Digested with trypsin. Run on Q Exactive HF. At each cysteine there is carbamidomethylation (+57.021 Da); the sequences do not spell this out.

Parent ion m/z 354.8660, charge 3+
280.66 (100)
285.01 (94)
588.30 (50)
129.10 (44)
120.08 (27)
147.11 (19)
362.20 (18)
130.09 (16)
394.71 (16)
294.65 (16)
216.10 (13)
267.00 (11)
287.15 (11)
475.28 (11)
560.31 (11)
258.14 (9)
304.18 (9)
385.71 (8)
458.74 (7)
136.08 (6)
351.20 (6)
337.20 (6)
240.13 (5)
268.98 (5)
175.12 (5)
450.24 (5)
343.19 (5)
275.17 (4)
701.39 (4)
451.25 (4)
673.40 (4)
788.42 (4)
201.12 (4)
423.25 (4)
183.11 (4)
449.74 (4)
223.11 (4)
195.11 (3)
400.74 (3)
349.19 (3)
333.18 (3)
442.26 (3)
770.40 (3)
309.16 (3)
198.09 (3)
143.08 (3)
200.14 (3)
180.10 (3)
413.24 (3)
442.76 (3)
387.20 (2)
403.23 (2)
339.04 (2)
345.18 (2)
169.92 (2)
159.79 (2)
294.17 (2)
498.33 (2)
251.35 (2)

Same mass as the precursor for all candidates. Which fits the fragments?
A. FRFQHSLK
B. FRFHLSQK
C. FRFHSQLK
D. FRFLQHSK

Answer: B

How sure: 99%
What each peak is:
120.08,imm F
129.10,y_1-H2O
130.09,y_1-NH3
147.11,y_1
183.11,int LS-H2O
198.09,int SQ-H2O
201.12,int LS
216.10,int SQ
258.14,y_2-NH3
275.17,y_2
287.15,b_2-NH3
294.65,b_4++
304.18,b_2
345.18,y_3-NH3
349.19,p-NH3+++
351.20,b_5++
362.20,y_3
385.71,b_6-H2O++
394.71,b_6++
423.25,a_3
449.74,b_7-H2O++
450.24,b_7-NH3++
451.25,b_3
458.74,b_7++
475.28,y_4
560.31,a_4
588.30,b_4
673.40,a_5
701.39,b_5
770.40,b_6-H2O
788.42,b_6